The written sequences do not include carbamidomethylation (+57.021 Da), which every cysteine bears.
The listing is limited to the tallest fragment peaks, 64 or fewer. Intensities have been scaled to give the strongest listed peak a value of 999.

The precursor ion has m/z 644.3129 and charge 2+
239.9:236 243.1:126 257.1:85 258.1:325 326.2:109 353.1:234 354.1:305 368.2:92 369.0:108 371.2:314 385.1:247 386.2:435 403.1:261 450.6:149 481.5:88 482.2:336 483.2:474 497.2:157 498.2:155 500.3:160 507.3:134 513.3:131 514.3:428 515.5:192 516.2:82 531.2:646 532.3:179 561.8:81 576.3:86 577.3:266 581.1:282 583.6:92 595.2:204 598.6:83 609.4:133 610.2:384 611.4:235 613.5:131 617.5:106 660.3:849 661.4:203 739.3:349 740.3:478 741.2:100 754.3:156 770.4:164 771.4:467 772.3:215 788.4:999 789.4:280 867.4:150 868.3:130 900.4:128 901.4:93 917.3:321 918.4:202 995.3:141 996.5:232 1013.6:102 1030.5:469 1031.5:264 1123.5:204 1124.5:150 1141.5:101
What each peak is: 403.1 (y3) | 531.2 (y4) | 660.3 (y5) | 788.4 (y6) | 917.3 (y7) | 1030.5 (y8) | 258.1 (b2) | 371.2 (b3) | 500.3 (b4) | 1141.5 (b9) | 257.1 (y2-H2O) | 385.1 (y3-H2O) | 513.3 (y4-H2O) | 514.3 (y4-NH3) | 900.4 (y7-NH3) | 353.1 (b3-H2O) | 354.1 (b3-NH3) | 482.2 (b4-H2O) | 483.2 (b4-NH3) | 610.2 (b5-H2O) | 739.3 (b6-H2O) | 867.4 (b7-H2O) | 995.3 (b8-H2O) | 996.5 (b8-NH3) | 1123.5 (b9-H2O) | 386.2 (y3-NH3 or y6-H2O(2+)) | 532.3 (y4 iso1) | 661.4 (y5 iso1) | 789.4 (y6 iso1) | 901.4 (y7-NH3 iso1) | 918.4 (y7 iso1) | 1031.5 (y8 iso1)
Top candidate: QELEQEQQQK - 0.99
PTMs: none; Explained intensity: 65%; Bond coverage: 7 of 9; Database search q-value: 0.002; Species: Mesomycoplasma hyopneumoniae

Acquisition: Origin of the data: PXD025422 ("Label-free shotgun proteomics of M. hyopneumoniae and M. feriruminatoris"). The study's record names Mesomycoplasma hyopneumoniae 232 and Mycoplasma feriruminatoris. Conditions of this sample: strain: 232; material: cells; medium: Hayflick medium without glucose with 0.5% sodium pyruvate; time: 48 h growth. The proteins had been digested by trypsin. Precursors were fragmented using CID; instrument: LTQ Orbitrap Velos. Fragments were measured at unit resolution, so match them within 0.5 m/z.